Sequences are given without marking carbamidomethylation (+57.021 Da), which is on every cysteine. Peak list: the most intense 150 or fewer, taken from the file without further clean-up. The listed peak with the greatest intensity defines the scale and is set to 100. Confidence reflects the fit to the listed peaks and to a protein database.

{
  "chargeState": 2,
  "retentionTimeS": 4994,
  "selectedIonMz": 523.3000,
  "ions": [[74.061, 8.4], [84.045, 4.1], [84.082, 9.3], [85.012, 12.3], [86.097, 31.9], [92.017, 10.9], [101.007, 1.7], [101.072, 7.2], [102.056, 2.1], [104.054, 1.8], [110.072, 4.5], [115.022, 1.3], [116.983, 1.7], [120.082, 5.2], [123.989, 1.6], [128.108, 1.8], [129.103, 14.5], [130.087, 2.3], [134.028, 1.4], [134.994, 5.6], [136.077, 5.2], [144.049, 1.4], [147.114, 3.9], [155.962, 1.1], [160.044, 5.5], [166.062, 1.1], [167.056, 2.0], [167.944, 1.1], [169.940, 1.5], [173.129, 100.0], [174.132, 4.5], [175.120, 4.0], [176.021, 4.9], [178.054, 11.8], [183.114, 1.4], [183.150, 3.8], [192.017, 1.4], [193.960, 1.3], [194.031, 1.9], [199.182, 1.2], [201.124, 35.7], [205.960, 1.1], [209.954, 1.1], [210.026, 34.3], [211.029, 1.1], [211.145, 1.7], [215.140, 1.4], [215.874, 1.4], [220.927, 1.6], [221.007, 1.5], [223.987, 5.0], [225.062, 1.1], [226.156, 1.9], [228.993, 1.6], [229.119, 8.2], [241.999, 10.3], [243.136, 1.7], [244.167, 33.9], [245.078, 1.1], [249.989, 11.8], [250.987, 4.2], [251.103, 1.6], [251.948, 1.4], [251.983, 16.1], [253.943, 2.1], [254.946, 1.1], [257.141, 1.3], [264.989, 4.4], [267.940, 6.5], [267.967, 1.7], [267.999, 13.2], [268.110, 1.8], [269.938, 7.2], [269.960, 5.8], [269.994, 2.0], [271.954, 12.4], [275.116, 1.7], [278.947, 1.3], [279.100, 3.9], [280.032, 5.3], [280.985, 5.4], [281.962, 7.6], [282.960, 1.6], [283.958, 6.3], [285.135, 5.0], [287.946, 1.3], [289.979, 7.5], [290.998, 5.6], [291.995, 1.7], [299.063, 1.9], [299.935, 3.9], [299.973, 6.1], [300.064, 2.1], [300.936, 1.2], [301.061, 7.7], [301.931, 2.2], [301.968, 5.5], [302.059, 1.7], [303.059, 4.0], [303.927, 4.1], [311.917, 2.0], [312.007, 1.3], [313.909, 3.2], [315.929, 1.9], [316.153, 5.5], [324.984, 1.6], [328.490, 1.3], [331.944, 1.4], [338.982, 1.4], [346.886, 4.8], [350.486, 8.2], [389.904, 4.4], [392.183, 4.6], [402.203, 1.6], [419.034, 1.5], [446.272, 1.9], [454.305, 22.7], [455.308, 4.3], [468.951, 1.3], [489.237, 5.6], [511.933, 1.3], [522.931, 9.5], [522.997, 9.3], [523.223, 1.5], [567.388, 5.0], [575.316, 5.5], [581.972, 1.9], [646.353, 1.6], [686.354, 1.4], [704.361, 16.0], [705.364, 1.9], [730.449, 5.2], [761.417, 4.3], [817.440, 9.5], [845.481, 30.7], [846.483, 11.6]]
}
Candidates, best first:
1. TVDYLPLPK (99%)
Error: -0.1 ppm | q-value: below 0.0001 | Order not shown by the fragments: T1-V2, P6-L7
What each peak is: a1 (74.061), immonium K-NH3 (84.082), immonium L/I (86.097), y1-H2O (129.103), y1-NH3 (130.087), immonium Y (136.077), y1 (147.114), a2 (173.129), a2 M+1 (174.132), b2-H2O (183.114), b2 (201.124), y2-H2O (226.156), y2 (244.167), b3 (316.153), int. DYL (392.183), y4 (454.305), y4 M+1 (455.308), int. DYLP (489.237), y5 (567.388), y6 (730.449), y7 (845.481), y7 M+1 (846.483)

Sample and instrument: Digestion was done with trypsin. Acquired on Q Exactive.